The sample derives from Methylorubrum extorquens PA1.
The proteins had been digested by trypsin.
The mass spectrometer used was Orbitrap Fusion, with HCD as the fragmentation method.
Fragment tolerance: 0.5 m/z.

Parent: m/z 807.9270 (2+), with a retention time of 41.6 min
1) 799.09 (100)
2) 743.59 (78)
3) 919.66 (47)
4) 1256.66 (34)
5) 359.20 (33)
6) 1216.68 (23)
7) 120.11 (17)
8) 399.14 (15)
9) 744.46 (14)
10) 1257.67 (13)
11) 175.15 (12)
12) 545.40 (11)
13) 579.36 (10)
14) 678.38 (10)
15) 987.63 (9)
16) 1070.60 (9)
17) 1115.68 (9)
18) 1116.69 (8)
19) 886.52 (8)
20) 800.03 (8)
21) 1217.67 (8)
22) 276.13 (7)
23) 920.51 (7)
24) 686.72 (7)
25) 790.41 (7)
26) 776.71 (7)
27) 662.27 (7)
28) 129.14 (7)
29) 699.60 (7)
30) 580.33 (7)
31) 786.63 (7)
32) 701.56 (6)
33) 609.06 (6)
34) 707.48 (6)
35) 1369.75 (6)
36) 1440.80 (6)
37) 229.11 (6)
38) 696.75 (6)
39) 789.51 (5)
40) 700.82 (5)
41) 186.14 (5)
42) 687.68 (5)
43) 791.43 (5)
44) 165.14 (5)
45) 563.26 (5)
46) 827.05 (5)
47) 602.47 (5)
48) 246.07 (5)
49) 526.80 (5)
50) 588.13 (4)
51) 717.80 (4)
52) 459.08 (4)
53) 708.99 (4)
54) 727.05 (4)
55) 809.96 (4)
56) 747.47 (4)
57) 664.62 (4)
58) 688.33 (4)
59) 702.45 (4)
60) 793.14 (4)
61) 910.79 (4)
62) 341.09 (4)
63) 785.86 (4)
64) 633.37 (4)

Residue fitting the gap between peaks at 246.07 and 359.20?
Spacing 113.13 -> leucine or isoleucine (L/I), residue mass 113.08.

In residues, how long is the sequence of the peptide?
Number of residues: 15.

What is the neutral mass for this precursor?
That works out to 1613.839 Da: (m/z − 1.00728) × 2.

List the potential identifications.
#1 ELRPGLTSSEADLAR (confidence 0.99)

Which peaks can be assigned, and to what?
y1: 175.15
y2-NH3: 229.11
y2: 246.07
y3: 359.20
b3: 399.14
y5: 545.40
y12²⁺: 609.06
y14²⁺: 743.59
precursor-H2O²⁺: 799.09
b10: 1070.60
y12: 1216.68
y12 M+1: 1217.67
b12: 1256.66
b12 M+1: 1257.67
b13: 1369.75
b14: 1440.80

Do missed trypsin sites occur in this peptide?
No.